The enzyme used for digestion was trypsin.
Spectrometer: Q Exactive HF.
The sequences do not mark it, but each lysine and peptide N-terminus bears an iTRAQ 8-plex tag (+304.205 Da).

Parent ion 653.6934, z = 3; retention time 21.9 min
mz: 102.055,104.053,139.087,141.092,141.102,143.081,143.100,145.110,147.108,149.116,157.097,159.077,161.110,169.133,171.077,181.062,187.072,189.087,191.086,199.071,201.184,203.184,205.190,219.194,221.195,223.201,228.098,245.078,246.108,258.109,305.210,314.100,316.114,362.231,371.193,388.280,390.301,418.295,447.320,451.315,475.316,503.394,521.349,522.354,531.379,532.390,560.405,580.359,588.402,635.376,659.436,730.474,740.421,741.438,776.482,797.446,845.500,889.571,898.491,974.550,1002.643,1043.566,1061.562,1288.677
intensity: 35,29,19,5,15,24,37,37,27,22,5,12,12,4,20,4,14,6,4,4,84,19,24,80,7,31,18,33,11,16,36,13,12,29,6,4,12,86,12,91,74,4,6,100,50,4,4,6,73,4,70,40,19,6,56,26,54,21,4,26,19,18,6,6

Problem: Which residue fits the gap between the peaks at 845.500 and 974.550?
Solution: The match is glutamate (E): gap 129.050, residue mass 129.043.

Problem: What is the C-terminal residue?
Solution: Lysine (K)

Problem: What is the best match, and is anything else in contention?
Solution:
#1 GILAADESTGSMAK (confidence 99%)

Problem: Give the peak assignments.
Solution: 102.055 (imm E); 104.053 (imm M); 143.081 (int. AA); 159.077 (int. TG); 171.077 (int. ST-H2O); 187.072 (int. AD); 189.087 (int. ST); 228.098 (int. STG-H2O); 245.078 (int. DE); 246.108 (int. STG); 258.109 (int. AAD); 305.210 (whole tag); 316.114 (int. ADE); 362.231 (b1); 371.193 (int. LAAD); 447.320 (a2); 451.315 (y1); 475.316 (b2); 522.354 (y2); 560.405 (a3); 588.402 (b3); 659.436 (b4); 730.474 (b5); 740.421 (y4); 797.446 (y5); 845.500 (b6); 898.491 (y6); 974.550 (b7); 1043.566 (b8-H2O); 1061.562 (b8); 1288.677 (b11-H2O)

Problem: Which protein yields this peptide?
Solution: Fructose-bisphosphate aldolase (A0A3Q1ERN4), residues 29 to 42.

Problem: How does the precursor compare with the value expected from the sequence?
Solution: Calc. m/z 653.6941, error -1.0 ppm.